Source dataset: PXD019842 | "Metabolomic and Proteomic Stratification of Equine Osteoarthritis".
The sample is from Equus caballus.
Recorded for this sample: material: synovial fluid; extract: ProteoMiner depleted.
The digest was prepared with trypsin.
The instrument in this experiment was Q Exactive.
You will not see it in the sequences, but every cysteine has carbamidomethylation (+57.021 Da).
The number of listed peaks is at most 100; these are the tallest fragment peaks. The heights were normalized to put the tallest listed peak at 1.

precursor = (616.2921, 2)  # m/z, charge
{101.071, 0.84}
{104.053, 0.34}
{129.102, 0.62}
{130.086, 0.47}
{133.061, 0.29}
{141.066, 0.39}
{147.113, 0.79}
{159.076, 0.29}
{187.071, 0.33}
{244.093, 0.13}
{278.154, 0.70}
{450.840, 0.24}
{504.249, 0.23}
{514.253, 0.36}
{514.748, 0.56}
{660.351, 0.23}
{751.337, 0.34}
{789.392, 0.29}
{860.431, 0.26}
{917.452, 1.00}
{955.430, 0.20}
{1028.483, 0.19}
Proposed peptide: ADQGAERPEMK
Confidence: 0.99
Also possible: nothing close
PTMs: none
Molecular formula: C49H82N16O19S
Calculated mass: 1230.5663 Da
Precursor mass error: +2.7 ppm
Bonds covered: 8 of 10
Protein match: Complement factor I (CFI, A0A9L0RE17)
Species: Equus caballus
Ion assignments: y1 = 147.113, y2 = 278.154, y4 = 504.249, y5 = 660.351, y6 = 789.392, y7 = 860.431, y8 = 917.452, b2 = 187.071, y1-H2O = 129.102, y1-NH3 = 130.086, y9-NH3 = 1028.483, y9-H2O++ = 514.253, y9-NH3++ = 514.748, a2 = 159.076, internal DQ = 244.093, Imm-Q = 101.071, Imm-M = 104.053